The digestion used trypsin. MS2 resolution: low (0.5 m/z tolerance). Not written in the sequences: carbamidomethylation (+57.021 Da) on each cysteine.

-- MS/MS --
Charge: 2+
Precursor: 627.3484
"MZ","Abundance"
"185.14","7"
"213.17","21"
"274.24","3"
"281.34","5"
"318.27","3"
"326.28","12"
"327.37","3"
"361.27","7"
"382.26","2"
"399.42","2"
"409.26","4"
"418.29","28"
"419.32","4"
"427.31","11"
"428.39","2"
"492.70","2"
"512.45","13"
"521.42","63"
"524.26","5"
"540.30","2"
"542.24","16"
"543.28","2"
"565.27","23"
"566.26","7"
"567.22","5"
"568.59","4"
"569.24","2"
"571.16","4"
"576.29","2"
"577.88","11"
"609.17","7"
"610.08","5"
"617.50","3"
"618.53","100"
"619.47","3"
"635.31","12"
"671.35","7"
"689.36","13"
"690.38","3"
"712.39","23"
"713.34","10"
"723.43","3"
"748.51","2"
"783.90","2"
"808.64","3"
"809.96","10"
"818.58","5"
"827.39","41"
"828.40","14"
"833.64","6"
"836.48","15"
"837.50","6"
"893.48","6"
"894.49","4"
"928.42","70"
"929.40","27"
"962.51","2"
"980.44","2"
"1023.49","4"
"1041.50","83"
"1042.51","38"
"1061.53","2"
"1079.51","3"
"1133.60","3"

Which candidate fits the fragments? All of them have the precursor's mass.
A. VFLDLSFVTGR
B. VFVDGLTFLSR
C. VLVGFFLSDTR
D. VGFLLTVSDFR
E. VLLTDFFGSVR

VLLTDFFGSVR, listed as E. Count the b and y ions that match: 3 for A, 2 for B, 5 for C, 5 for D and 19 for E.

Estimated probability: 99%
Peak identities:
185.14 a2
213.17 b2
274.24 y2
326.28 b3
361.27 y3
409.26 b4-H2O
418.29 y4
419.32 y4 isotope
427.31 b4
428.39 b4 isotope
512.45 y9-H2O^2+
521.42 y9^2+
524.26 b5-H2O
542.24 b5
543.28 b5 isotope
565.27 y5
566.26 y5 isotope
577.88 y10^2+
618.53 prec-H2O^2+
671.35 b6-H2O
689.36 b6
690.38 b6 isotope
712.39 y6
713.34 y6 isotope
818.58 b7-H2O
827.39 y7
828.40 y7 isotope
836.48 b7
837.50 b7 isotope
893.48 b8
894.49 b8 isotope
928.42 y8
929.40 y8 isotope
962.51 b9-H2O
980.44 b9
1023.49 y9-H2O
1041.50 y9
1042.51 y9 isotope
1061.53 b10-H2O
1079.51 b10